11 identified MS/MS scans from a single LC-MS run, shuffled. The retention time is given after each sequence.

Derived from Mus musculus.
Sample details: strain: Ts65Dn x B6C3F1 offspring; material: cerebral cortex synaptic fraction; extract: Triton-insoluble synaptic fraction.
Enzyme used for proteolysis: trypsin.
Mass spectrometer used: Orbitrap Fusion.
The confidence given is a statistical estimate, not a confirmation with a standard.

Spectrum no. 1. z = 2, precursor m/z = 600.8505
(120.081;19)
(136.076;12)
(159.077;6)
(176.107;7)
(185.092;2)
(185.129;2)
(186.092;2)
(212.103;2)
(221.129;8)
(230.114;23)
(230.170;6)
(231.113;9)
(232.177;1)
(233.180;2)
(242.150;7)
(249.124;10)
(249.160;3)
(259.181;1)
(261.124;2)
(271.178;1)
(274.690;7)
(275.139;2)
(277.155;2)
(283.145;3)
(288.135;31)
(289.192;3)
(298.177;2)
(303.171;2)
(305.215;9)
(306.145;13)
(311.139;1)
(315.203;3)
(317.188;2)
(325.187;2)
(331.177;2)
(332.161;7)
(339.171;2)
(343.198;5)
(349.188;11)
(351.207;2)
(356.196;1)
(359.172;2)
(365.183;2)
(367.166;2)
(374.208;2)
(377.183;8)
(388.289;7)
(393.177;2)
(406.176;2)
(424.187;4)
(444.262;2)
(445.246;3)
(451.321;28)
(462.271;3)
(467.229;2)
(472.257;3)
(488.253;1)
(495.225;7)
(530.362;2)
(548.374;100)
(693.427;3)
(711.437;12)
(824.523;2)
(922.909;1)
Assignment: FTGALYPK(+304.21)
ID confidence: near certain
Assignments:
(120.081;19) imm F
(136.076;12) imm Y
(159.077;6) internal TG
(176.107;7) ?
(185.092;2) ?
(185.129;2) internal AL
(186.092;2) ?
(212.103;2) internal TGA-H2O
(221.129;8) a(2)
(230.114;23) internal TGA
(230.170;6) ?
(231.113;9) b(2)-H2O
(232.177;1) ?
(233.180;2) ?
(242.150;7) internal GAL
(249.124;10) b(2)
(249.160;3) internal LY-CO
(259.181;1) ?
(261.124;2) internal YP
(271.178;1) ?
(274.690;7) ?
(275.139;2) ?
(277.155;2) internal LY
(283.145;3) ?
(288.135;31) b(3)-H2O
(289.192;3) ?
(298.177;2) ?
(303.171;2) ?
(305.215;9) tag ion
(306.145;13) b(3)
(311.139;1) ?
(315.203;3) ?
(317.188;2) ?
(325.187;2) ?
(331.177;2) ?
(332.161;7) ?
(339.171;2) ?
(343.198;5) internal TGAL
(349.188;11) a(4)
(351.207;2) ?
(356.196;1) ?
(359.172;2) b(4)-H2O
(365.183;2) ?
(367.166;2) ?
(374.208;2) internal LYP
(377.183;8) b(4)
(388.289;7) ?
(393.177;2) ?
(406.176;2) ?
(424.187;4) ?
(444.262;2) ?
(445.246;3) internal ALYP
(451.321;28) y(1)
(462.271;3) ?
(467.229;2) ?
(472.257;3) b(5)-H2O
(488.253;1) ?
(495.225;7) ?
(530.362;2) y(2)-H2O
(548.374;100) y(2)
(693.427;3) y(3)-H2O
(711.437;12) y(3)
(824.523;2) y(4)
(922.909;1) ?
RT (min): 94.9

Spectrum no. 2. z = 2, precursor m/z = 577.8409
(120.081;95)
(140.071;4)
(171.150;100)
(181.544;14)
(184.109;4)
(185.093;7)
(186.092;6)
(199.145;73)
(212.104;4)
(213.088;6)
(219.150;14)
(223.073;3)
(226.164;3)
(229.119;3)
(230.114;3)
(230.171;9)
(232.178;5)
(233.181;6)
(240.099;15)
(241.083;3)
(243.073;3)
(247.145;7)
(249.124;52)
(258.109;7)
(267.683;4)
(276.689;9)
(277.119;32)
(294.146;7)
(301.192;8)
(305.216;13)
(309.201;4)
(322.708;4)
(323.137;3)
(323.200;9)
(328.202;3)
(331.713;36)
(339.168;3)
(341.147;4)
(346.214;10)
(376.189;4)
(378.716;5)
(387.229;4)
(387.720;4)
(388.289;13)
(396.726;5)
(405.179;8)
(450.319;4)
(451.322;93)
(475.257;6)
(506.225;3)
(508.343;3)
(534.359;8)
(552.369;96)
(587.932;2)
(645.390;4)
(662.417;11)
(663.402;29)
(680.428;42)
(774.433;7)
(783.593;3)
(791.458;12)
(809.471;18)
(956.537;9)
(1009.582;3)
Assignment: VVFEQTK(+304.21)
ID confidence: near certain
Assignments:
(120.081;95) imm F
(140.071;4) ?
(171.150;100) a(2)
(181.544;14) ?
(184.109;4) ?
(185.093;7) ?
(186.092;6) ?
(199.145;73) b(2)
(212.104;4) internal QT-H2O
(213.088;6) ?
(219.150;14) internal VF-CO
(223.073;3) ?
(226.164;3) ?
(229.119;3) ?
(230.114;3) internal QT
(230.171;9) ?
(232.178;5) ?
(233.181;6) ?
(240.099;15) internal EQ-H2O
(241.083;3) ?
(243.073;3) ?
(247.145;7) internal VF
(249.124;52) internal FE-CO
(258.109;7) internal EQ
(267.683;4) ?
(276.689;9) ?
(277.119;32) internal FE
(294.146;7) ?
(301.192;8) ?
(305.216;13) tag ion
(309.201;4) ?
(322.708;4) ?
(323.137;3) ?
(323.200;9) ?
(328.202;3) b(3)-H2O
(331.713;36) ?
(339.168;3) ?
(341.147;4) ?
(346.214;10) b(3)
(376.189;4) internal VFE
(378.716;5) ?
(387.229;4) ?
(387.720;4) ?
(388.289;13) ?
(396.726;5) y(4)-NH3²⁺
(405.179;8) internal FEQ
(450.319;4) ?
(451.322;93) y(1)
(475.257;6) b(4)
(506.225;3) internal FEQT
(508.343;3) ?
(534.359;8) y(2)-H2O
(552.369;96) y(2)
(587.932;2) ?
(645.390;4) ?
(662.417;11) y(3)-H2O
(663.402;29) y(3)-NH3
(680.428;42) y(3)
(774.433;7) ?
(783.593;3) ?
(791.458;12) y(4)-H2O
(809.471;18) y(4)
(956.537;9) y(5)
(1009.582;3) ?
RT (min): 63.5

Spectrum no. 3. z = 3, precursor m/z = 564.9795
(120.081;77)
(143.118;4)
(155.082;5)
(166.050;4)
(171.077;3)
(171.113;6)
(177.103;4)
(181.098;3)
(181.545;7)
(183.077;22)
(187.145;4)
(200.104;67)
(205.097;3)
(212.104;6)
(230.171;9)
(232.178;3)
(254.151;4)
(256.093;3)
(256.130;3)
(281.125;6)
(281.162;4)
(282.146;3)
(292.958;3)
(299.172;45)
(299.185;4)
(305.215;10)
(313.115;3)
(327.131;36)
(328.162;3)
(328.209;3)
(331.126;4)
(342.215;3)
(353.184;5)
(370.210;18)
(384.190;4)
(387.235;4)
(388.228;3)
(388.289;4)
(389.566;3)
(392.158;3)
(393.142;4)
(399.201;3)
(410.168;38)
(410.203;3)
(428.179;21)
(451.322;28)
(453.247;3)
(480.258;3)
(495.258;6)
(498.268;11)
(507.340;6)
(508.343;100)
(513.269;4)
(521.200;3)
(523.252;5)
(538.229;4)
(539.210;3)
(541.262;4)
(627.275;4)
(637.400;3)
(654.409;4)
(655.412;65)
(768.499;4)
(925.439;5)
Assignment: AQVAQPGGDTIFGK(+304.21)
ID confidence: near certain
Assignments:
(120.081;77) imm F
(143.118;4) internal VA-CO
(155.082;5) internal PG
(166.050;4) ?
(171.077;3) ?
(171.113;6) internal VA
(177.103;4) internal FG-CO
(181.098;3) ?
(181.545;7) ?
(183.077;22) b(2)-NH3
(187.145;4) ?
(200.104;67) b(2)
(205.097;3) internal FG
(212.104;6) internal PGG
(230.171;9) ?
(232.178;3) ?
(254.151;4) ?
(256.093;3) ?
(256.130;3) ?
(281.125;6) ?
(281.162;4) b(3)-H2O
(282.146;3) b(3)-NH3
(292.958;3) ?
(299.172;45) b(3)
(299.185;4) ?
(305.215;10) tag ion
(313.115;3) ?
(327.131;36) internal PGGD
(328.162;3) ?
(328.209;3) y(3)²⁺
(331.126;4) internal GGDT
(342.215;3) a(4)
(353.184;5) b(4)-NH3
(370.210;18) b(4)
(384.190;4) ?
(387.235;4) ?
(388.228;3) ?
(388.289;4) ?
(389.566;3) ?
(392.158;3) ?
(393.142;4) ?
(399.201;3) ?
(410.168;38) ?
(410.203;3) ?
(428.179;21) internal PGGDT
(451.322;28) y(1)
(453.247;3) ?
(480.258;3) b(5)-H2O
(495.258;6) ?
(498.268;11) b(5)
(507.340;6) ?
(508.343;100) y(2)
(513.269;4) ?
(521.200;3) ?
(523.252;5) ?
(538.229;4) ?
(539.210;3) ?
(541.262;4) internal PGGDTI
(627.275;4) ?
(637.400;3) y(3)-H2O
(654.409;4) ?
(655.412;65) y(3)
(768.499;4) y(4)
(925.439;5) b(10)
RT (min): 107.2

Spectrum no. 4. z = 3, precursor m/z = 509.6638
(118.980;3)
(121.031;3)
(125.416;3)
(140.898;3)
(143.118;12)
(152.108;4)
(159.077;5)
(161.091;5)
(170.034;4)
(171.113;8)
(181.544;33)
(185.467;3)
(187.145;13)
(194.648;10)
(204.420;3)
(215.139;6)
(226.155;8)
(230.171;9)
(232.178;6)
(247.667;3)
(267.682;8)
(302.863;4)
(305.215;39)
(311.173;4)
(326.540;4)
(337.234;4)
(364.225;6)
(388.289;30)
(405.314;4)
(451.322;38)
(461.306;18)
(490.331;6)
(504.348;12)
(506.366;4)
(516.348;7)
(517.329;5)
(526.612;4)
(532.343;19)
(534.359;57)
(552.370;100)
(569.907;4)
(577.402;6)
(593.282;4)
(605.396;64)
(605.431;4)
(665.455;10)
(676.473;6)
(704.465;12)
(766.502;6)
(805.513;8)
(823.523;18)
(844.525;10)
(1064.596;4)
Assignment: TK(+304.21)AVGTITK(+304.21)
ID confidence: near certain
Assignments:
(118.980;3) ?
(121.031;3) ?
(125.416;3) ?
(140.898;3) ?
(143.118;12) internal AV-CO
(152.108;4) ?
(159.077;5) internal GT
(161.091;5) ?
(170.034;4) ?
(171.113;8) internal AV
(181.544;33) ?
(185.467;3) ?
(187.145;13) internal TI-CO
(194.648;10) ?
(204.420;3) ?
(215.139;6) internal TI
(226.155;8) ?
(230.171;9) ?
(232.178;6) ?
(247.667;3) ?
(267.682;8) b(2)²⁺
(302.863;4) ?
(305.215;39) tag ion
(311.173;4) ?
(326.540;4) ?
(337.234;4) ?
(364.225;6) ?
(388.289;30) ?
(405.314;4) ?
(451.322;38) y(1)
(461.306;18) ?
(490.331;6) ?
(504.348;12) internal K(+304.21)A
(506.366;4) a(2)
(516.348;7) b(2)-H2O
(517.329;5) b(2)-NH3
(526.612;4) ?
(532.343;19) ?
(534.359;57) b(2)
(552.370;100) y(2)
(569.907;4) ?
(577.402;6) a(3)
(593.282;4) ?
(605.396;64) b(3)
(605.431;4) ?
(665.455;10) y(3)
(676.473;6) a(4)
(704.465;12) b(4)
(766.502;6) y(4)
(805.513;8) y(5)-H2O
(823.523;18) y(5)
(844.525;10) b(6)-H2O
(1064.596;4) ?
RT (min): 65.1

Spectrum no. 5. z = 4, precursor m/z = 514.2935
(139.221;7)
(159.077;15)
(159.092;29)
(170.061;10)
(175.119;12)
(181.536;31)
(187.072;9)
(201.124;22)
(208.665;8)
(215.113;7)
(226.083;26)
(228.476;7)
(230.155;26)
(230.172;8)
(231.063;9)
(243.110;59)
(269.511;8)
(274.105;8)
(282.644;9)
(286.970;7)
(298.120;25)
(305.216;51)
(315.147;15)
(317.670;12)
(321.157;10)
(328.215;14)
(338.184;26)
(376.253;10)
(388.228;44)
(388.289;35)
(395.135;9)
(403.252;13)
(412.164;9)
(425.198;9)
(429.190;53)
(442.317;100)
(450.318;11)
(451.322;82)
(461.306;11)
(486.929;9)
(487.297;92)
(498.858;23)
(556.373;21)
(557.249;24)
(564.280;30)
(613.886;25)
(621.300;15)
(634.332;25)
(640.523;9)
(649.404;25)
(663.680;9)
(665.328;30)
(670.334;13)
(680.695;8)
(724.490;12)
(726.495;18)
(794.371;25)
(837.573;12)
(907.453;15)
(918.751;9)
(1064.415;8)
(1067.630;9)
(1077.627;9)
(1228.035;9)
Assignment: NQWQLSADDLK(+304.21)K(+304.21)
ID confidence: near certain
Assignments:
(139.221;7) ?
(159.077;15) ?
(159.092;29) imm W
(170.061;10) ?
(175.119;12) ?
(181.536;31) ?
(187.072;9) ?
(201.124;22) ?
(208.665;8) ?
(215.113;7) a(2)
(226.083;26) b(2)-NH3
(228.476;7) ?
(230.155;26) ?
(230.172;8) ?
(231.063;9) ?
(243.110;59) b(2)
(269.511;8) ?
(274.105;8) internal SAD
(282.644;9) ?
(286.970;7) ?
(298.120;25) ?
(305.216;51) tag ion
(315.147;15) ?
(317.670;12) ?
(321.157;10) ?
(328.215;14) ?
(338.184;26) ?
(376.253;10) ?
(388.228;44) ?
(388.289;35) ?
(395.135;9) ?
(403.252;13) ?
(412.164;9) b(3)-NH3
(425.198;9) ?
(429.190;53) b(3)
(442.317;100) y(2)²⁺
(450.318;11) ?
(451.322;82) y(1)
(461.306;11) ?
(486.929;9) ?
(487.297;92) ?
(498.858;23) y(3)²⁺
(556.373;21) y(4)²⁺
(557.249;24) b(4)
(564.280;30) ?
(613.886;25) y(5)²⁺
(621.300;15) ?
(634.332;25) ?
(640.523;9) ?
(649.404;25) y(6)²⁺
(663.680;9) ?
(665.328;30) ?
(670.334;13) b(5)
(680.695;8) ?
(724.490;12) ?
(726.495;18) ?
(794.371;25) ?
(837.573;12) ?
(907.453;15) ?
(918.751;9) ?
(1064.415;8) ?
(1067.630;9) ?
(1077.627;9) ?
(1228.035;9) ?
RT (min): 118.4

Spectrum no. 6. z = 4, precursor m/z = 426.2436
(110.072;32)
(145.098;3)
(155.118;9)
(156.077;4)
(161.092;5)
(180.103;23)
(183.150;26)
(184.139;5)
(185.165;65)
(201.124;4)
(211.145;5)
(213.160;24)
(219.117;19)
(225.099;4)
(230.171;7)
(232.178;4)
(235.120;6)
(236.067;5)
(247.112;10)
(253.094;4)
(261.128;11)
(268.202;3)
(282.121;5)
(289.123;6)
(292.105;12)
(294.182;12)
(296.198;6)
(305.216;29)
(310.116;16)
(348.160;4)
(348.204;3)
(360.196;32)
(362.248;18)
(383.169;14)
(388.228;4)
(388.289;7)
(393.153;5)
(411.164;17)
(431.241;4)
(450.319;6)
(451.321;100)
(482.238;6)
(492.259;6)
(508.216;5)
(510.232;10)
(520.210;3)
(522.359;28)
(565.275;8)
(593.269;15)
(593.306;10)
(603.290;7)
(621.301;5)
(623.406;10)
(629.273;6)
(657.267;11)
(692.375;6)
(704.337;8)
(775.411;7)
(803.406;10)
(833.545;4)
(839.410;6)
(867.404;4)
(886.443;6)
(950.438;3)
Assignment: VIM(+15.99)VTGDHPITAK(+304.21)
ID confidence: near certain
Assignments:
(110.072;32) imm H
(145.098;3) ?
(155.118;9) ?
(156.077;4) ?
(161.092;5) ?
(180.103;23) ?
(183.150;26) ?
(184.139;5) ?
(185.165;65) a(2)
(201.124;4) ?
(211.145;5) ?
(213.160;24) b(2)
(219.117;19) ?
(225.099;4) ?
(230.171;7) ?
(232.178;4) ?
(235.120;6) ?
(236.067;5) ?
(247.112;10) ?
(253.094;4) ?
(261.128;11) ?
(268.202;3) ?
(282.121;5) ?
(289.123;6) ?
(292.105;12) ?
(294.182;12) ?
(296.198;6) b(3)-CH4SO
(305.216;29) tag ion
(310.116;16) internal GDH
(348.160;4) internal M(+15.99)VT
(348.204;3) internal HPI
(360.196;32) b(3)
(362.248;18) ?
(383.169;14) ?
(388.228;4) ?
(388.289;7) ?
(393.153;5) ?
(411.164;17) internal TGDH
(431.241;4) ?
(450.319;6) ?
(451.321;100) y(1)
(482.238;6) ?
(492.259;6) ?
(508.216;5) ?
(510.232;10) ?
(520.210;3) ?
(522.359;28) y(2)
(565.275;8) ?
(593.269;15) ?
(593.306;10) ?
(603.290;7) ?
(621.301;5) ?
(623.406;10) y(3)
(629.273;6) ?
(657.267;11) ?
(692.375;6) ?
(704.337;8) ?
(775.411;7) ?
(803.406;10) ?
(833.545;4) y(5)
(839.410;6) ?
(867.404;4) ?
(886.443;6) ?
(950.438;3) ?
RT (min): 75.8

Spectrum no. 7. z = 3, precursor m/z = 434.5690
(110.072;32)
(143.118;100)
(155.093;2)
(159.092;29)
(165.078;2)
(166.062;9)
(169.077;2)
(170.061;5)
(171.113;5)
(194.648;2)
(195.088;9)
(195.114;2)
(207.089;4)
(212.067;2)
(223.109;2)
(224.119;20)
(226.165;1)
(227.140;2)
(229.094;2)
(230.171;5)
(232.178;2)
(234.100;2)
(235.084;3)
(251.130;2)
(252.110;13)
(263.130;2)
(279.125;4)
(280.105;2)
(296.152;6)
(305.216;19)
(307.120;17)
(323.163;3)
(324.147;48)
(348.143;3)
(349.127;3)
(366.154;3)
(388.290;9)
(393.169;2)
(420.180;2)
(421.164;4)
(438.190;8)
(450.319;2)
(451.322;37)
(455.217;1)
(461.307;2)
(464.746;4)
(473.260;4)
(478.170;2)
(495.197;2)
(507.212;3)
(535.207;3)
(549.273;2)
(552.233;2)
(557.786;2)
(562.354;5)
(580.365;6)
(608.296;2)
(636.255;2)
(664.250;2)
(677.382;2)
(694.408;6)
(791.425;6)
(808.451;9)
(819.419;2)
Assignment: GIWHNNEK(+304.21)
ID confidence: near certain
Assignments:
(110.072;32) imm H
(143.118;100) a(2)
(155.093;2) ?
(159.092;29) imm W
(165.078;2) ?
(166.062;9) ?
(169.077;2) ?
(170.061;5) ?
(171.113;5) b(2)
(194.648;2) ?
(195.088;9) ?
(195.114;2) ?
(207.089;4) ?
(212.067;2) ?
(223.109;2) ?
(224.119;20) ?
(226.165;1) y(1)²⁺
(227.140;2) ?
(229.094;2) internal NN
(230.171;5) ?
(232.178;2) ?
(234.100;2) ?
(235.084;3) ?
(251.130;2) ?
(252.110;13) internal HN
(263.130;2) ?
(279.125;4) ?
(280.105;2) ?
(296.152;6) internal WH-CO
(305.216;19) tag ion
(307.120;17) ?
(323.163;3) ?
(324.147;48) internal WH
(348.143;3) ?
(349.127;3) ?
(366.154;3) internal HNN
(388.290;9) ?
(393.169;2) ?
(420.180;2) ?
(421.164;4) ?
(438.190;8) internal WHN
(450.319;2) ?
(451.322;37) y(1)
(455.217;1) ?
(461.307;2) ?
(464.746;4) y(5)-NH3²⁺
(473.260;4) y(5)²⁺
(478.170;2) ?
(495.197;2) internal HNNE
(507.212;3) ?
(535.207;3) ?
(549.273;2) ?
(552.233;2) internal WHNN
(557.786;2) y(6)-NH3²⁺
(562.354;5) y(2)-H2O
(580.365;6) y(2)
(608.296;2) b(5)
(636.255;2) ?
(664.250;2) ?
(677.382;2) y(3)-NH3
(694.408;6) y(3)
(791.425;6) y(4)-NH3
(808.451;9) y(4)
(819.419;2) ?
RT (min): 40.1

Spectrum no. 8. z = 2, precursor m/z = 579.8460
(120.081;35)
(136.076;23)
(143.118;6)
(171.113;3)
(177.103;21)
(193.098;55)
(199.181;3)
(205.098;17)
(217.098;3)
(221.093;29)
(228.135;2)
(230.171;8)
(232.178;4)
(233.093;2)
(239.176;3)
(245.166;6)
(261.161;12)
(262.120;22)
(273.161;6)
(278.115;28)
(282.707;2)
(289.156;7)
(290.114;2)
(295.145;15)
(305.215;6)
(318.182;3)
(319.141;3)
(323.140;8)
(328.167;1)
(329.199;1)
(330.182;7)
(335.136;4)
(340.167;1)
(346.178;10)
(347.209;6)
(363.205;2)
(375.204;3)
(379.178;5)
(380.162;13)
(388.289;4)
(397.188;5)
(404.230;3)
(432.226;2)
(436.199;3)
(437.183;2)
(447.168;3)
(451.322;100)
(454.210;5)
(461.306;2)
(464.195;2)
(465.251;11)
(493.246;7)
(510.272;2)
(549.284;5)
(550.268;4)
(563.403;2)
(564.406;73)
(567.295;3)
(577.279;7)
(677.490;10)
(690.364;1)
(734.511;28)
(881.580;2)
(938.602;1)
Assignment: GYGFGLIK(+304.21)
ID confidence: near certain
Assignments:
(120.081;35) imm F
(136.076;23) imm Y
(143.118;6) internal GL-CO
(171.113;3) internal GL
(177.103;21) internal GF-CO
(193.098;55) a(2)
(199.181;3) ?
(205.098;17) internal GF
(217.098;3) ?
(221.093;29) b(2)
(228.135;2) ?
(230.171;8) ?
(232.178;4) ?
(233.093;2) ?
(239.176;3) ?
(245.166;6) ?
(261.161;12) ?
(262.120;22) internal GFG
(273.161;6) ?
(278.115;28) b(3)
(282.707;2) ?
(289.156;7) ?
(290.114;2) ?
(295.145;15) ?
(305.215;6) tag ion
(318.182;3) internal FGL
(319.141;3) ?
(323.140;8) ?
(328.167;1) ?
(329.199;1) ?
(330.182;7) ?
(335.136;4) ?
(340.167;1) ?
(346.178;10) ?
(347.209;6) ?
(363.205;2) ?
(375.204;3) internal GFGL
(379.178;5) ?
(380.162;13) ?
(388.289;4) ?
(397.188;5) ?
(404.230;3) ?
(432.226;2) ?
(436.199;3) ?
(437.183;2) ?
(447.168;3) ?
(451.322;100) y(1)
(454.210;5) ?
(461.306;2) ?
(464.195;2) b(5)-H2O
(465.251;11) ?
(493.246;7) ?
(510.272;2) ?
(549.284;5) ?
(550.268;4) ?
(563.403;2) ?
(564.406;73) y(2)
(567.295;3) ?
(577.279;7) b(6)-H2O
(677.490;10) y(3)
(690.364;1) b(7)-H2O
(734.511;28) y(4)
(881.580;2) y(5)
(938.602;1) y(6)
RT (min): 138.1

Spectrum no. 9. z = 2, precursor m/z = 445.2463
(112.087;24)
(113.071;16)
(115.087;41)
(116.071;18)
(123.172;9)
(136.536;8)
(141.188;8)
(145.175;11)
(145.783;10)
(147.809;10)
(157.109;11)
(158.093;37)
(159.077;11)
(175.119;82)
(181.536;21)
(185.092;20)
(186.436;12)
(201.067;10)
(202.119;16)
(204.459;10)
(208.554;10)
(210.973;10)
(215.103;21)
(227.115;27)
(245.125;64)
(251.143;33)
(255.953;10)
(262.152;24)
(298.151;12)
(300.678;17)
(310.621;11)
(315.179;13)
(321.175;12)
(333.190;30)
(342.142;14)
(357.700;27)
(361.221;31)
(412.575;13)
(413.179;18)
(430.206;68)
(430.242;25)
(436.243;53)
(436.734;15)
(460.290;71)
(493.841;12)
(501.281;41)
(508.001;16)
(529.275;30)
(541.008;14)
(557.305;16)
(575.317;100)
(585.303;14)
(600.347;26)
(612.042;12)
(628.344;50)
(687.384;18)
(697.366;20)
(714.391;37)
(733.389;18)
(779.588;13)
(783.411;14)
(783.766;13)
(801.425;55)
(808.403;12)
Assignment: SARDVVSR
ID confidence: near certain
Assignments:
(112.087;24) imm R-NH3
(113.071;16) ?
(115.087;41) ?
(116.071;18) ?
(123.172;9) ?
(136.536;8) ?
(141.188;8) ?
(145.175;11) ?
(145.783;10) ?
(147.809;10) ?
(157.109;11) y(1)-H2O
(158.093;37) y(1)-NH3
(159.077;11) b(2)
(175.119;82) y(1)
(181.536;21) ?
(185.092;20) ?
(186.436;12) ?
(201.067;10) ?
(202.119;16) ?
(204.459;10) ?
(208.554;10) ?
(210.973;10) ?
(215.103;21) internal DV
(227.115;27) ?
(245.125;64) y(2)-NH3
(251.143;33) ?
(255.953;10) ?
(262.152;24) y(2)
(298.151;12) b(3)-NH3
(300.678;17) ?
(310.621;11) ?
(315.179;13) b(3)
(321.175;12) ?
(333.190;30) ?
(342.142;14) ?
(357.700;27) y(6)-NH3²⁺
(361.221;31) y(3)
(412.575;13) ?
(413.179;18) b(4)-NH3
(430.206;68) b(4)
(430.242;25) ?
(436.243;53) parent-H2O²⁺
(436.734;15) parent-NH3²⁺
(460.290;71) y(4)
(493.841;12) ?
(501.281;41) a(5)
(508.001;16) ?
(529.275;30) b(5)
(541.008;14) ?
(557.305;16) y(5)-H2O
(575.317;100) y(5)
(585.303;14) ?
(600.347;26) a(6)
(612.042;12) ?
(628.344;50) b(6)
(687.384;18) ?
(697.366;20) b(7)-H2O
(714.391;37) y(6)-NH3
(733.389;18) ?
(779.588;13) ?
(783.411;14) ?
(783.766;13) ?
(801.425;55) ?
(808.403;12) ?
RT (min): 27.5

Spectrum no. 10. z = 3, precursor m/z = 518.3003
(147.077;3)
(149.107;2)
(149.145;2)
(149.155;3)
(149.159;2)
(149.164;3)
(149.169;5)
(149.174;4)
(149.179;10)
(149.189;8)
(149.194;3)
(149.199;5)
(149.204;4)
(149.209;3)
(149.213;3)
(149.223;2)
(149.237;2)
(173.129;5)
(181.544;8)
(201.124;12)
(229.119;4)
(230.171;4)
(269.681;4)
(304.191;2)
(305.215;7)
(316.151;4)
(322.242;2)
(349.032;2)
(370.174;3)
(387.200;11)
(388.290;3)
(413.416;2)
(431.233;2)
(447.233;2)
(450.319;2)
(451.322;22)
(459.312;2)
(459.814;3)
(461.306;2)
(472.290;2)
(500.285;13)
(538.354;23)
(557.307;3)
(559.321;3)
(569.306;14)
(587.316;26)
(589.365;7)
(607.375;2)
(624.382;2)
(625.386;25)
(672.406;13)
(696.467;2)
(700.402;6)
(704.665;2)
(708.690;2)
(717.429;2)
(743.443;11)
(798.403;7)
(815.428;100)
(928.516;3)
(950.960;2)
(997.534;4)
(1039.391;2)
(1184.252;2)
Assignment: RTEISIDISSK(+304.21)
ID confidence: near certain
Assignments:
(147.077;3) ?
(149.107;2) ?
(149.145;2) ?
(149.155;3) ?
(149.159;2) ?
(149.164;3) ?
(149.169;5) ?
(149.174;4) ?
(149.179;10) ?
(149.189;8) ?
(149.194;3) ?
(149.199;5) ?
(149.204;4) ?
(149.209;3) ?
(149.213;3) ?
(149.223;2) ?
(149.237;2) ?
(173.129;5) internal IS-CO
(181.544;8) ?
(201.124;12) internal IS
(229.119;4) internal ID
(230.171;4) ?
(269.681;4) y(2)²⁺
(304.191;2) y(3)-H2O²⁺
(305.215;7) tag ion
(316.151;4) internal SID
(322.242;2) ?
(349.032;2) ?
(370.174;3) b(3)-NH3
(387.200;11) b(3)
(388.290;3) ?
(413.416;2) ?
(431.233;2) ?
(447.233;2) ?
(450.319;2) ?
(451.322;22) y(1)
(459.312;2) ?
(459.814;3) ?
(461.306;2) ?
(472.290;2) a(4)
(500.285;13) b(4)
(538.354;23) y(2)
(557.307;3) ?
(559.321;3) a(5)
(569.306;14) b(5)-H2O
(587.316;26) b(5)
(589.365;7) ?
(607.375;2) y(3)-H2O
(624.382;2) ?
(625.386;25) y(3)
(672.406;13) a(6)
(696.467;2) ?
(700.402;6) b(6)
(704.665;2) ?
(708.690;2) ?
(717.429;2) ?
(743.443;11) ?
(798.403;7) b(7)-NH3
(815.428;100) b(7)
(928.516;3) b(8)
(950.960;2) ?
(997.534;4) b(9)-H2O
(1039.391;2) ?
(1184.252;2) ?
RT (min): 91.9

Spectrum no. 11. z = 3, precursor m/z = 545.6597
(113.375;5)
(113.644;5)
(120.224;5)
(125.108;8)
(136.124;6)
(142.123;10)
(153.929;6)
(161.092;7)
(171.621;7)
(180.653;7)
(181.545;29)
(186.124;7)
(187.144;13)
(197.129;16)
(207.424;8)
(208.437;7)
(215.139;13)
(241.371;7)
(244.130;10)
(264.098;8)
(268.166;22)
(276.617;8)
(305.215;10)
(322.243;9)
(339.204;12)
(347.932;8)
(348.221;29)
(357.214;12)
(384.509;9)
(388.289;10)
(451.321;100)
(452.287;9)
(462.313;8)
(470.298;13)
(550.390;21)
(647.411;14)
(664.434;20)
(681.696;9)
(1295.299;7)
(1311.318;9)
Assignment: LTAALLESTANVK(+304.21)
ID confidence: near certain
Assignments:
(113.375;5) ?
(113.644;5) ?
(120.224;5) ?
(125.108;8) ?
(136.124;6) ?
(142.123;10) ?
(153.929;6) ?
(161.092;7) ?
(171.621;7) ?
(180.653;7) ?
(181.545;29) ?
(186.124;7) ?
(187.144;13) a(2)
(197.129;16) b(2)-H2O
(207.424;8) ?
(208.437;7) ?
(215.139;13) b(2)
(241.371;7) ?
(244.130;10) internal TAA
(264.098;8) ?
(268.166;22) b(3)-H2O
(276.617;8) ?
(305.215;10) tag ion
(322.243;9) ?
(339.204;12) b(4)-H2O
(347.932;8) ?
(348.221;29) ?
(357.214;12) b(4)
(384.509;9) ?
(388.289;10) ?
(451.321;100) y(1)
(452.287;9) b(5)-H2O
(462.313;8) ?
(470.298;13) b(5)
(550.390;21) y(2)
(647.411;14) y(3)-NH3
(664.434;20) y(3)
(681.696;9) ?
(1295.299;7) ?
(1311.318;9) ?
RT (min): 128.4